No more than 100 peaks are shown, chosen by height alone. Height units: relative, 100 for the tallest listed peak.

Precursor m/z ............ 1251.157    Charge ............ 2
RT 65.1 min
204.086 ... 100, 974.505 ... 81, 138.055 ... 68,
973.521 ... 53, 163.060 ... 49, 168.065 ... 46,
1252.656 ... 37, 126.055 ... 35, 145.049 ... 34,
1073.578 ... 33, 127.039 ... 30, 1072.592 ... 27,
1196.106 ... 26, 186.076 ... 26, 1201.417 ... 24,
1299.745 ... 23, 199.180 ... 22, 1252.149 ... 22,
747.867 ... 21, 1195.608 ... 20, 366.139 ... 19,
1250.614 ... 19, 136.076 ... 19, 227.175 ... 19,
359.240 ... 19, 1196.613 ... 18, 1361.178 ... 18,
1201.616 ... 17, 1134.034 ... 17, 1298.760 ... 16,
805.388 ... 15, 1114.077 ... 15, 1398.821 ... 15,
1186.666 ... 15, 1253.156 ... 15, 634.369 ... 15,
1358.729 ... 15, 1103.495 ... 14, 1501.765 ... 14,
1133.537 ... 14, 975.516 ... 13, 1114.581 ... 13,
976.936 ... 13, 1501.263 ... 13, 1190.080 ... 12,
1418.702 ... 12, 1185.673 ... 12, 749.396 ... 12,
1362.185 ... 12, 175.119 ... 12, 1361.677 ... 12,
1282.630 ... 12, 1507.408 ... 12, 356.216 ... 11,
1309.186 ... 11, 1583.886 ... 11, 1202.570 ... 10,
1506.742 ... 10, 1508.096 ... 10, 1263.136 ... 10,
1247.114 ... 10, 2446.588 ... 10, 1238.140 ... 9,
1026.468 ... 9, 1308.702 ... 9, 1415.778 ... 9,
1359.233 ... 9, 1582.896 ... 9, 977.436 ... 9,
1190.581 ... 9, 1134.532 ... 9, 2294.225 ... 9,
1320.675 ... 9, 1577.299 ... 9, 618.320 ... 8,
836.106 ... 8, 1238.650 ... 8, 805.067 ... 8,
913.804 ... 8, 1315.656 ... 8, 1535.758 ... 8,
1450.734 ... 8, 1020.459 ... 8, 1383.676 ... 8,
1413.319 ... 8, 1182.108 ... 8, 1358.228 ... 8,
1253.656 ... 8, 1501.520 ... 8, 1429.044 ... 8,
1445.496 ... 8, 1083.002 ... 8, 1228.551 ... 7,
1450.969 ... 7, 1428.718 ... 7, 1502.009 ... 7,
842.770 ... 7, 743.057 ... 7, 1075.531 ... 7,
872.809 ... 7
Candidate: VFDGELQEGQVLIVPQN(deam)FAVAAR
Confidence in the match: 0.90
Modifications: deamidation on N17; Theoretical neutral mass: 2500.2962 Da; Intensity explained: 17%; Cleavages seen: 10 of 22; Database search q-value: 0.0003; Protein match: Glycinin G3 (GY3, P11828); Position in protein: 387-409; Species: Glycine max; Observed mass: 2500.299 Da; Residues whose order the peaks leave open: F2-E8, G9-Q10, P15-Q16, F18-A22
Annotated peaks: y1 at 175.119, y6 at 634.369, y7 at 749.396, y9 at 974.505, y9 13C at 975.516, y10 at 1073.578, b10 at 1103.495, y11 at 1186.666, y22++ at 1201.616, b11 at 1202.570, y12 at 1299.745, b12 at 1315.656, y13 at 1398.821, b13 at 1428.718, y15 at 1583.886

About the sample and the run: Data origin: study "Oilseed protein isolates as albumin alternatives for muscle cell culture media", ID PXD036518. Sample details: organism: Glycine max; material: soybean protein isolate; extract: alkaline extraction, acid precipitation, soluble at pH 7.2, ultrafiltration 3 kDa. Cleaved with trypsin. Acquired on Orbitrap Exploris 480 with HCD.